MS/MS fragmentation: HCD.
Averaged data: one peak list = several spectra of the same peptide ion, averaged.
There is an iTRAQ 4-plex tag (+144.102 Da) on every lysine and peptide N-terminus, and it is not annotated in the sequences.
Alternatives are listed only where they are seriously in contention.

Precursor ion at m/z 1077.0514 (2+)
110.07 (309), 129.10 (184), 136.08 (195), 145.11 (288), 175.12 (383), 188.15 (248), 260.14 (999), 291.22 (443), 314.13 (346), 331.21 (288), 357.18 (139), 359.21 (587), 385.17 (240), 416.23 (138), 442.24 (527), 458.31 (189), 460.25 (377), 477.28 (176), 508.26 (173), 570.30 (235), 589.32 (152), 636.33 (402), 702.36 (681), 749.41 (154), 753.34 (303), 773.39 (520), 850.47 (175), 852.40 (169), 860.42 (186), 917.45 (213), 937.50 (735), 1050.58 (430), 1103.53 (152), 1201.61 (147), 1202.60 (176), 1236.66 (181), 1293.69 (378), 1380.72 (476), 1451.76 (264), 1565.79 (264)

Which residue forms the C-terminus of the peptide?
Arginine, written R.

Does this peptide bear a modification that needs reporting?
No.

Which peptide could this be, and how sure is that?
{"DVTQNASGWISTISSTVSR": "confident"}

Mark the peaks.
145.11 → intact tag
175.12 → y1
260.14 → b1
331.21 → a2
359.21 → b2
442.24 → b3-H2O
460.25 → b3
570.30 → b4-H2O
636.33 → y6
702.36 → b5
749.41 → y7
773.39 → b6
850.47 → y8
860.42 → b7
917.45 → b8
937.50 → y9
1050.58 → y10
1103.53 → b9
1236.66 → y11
1293.69 → y12
1380.72 → y13
1451.76 → y14
1565.79 → y15

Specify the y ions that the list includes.
y1, y6, y7, y8, y9, y10, y11, y12, y13, y14 and y15.

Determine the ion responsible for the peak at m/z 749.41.
The peak at m/z 749.41 is assigned to y7, which represents the last 7 residues (ISSTVSR), charge 1+.

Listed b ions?
b1, b2, b3, b5, b6, b7, b8 and b9.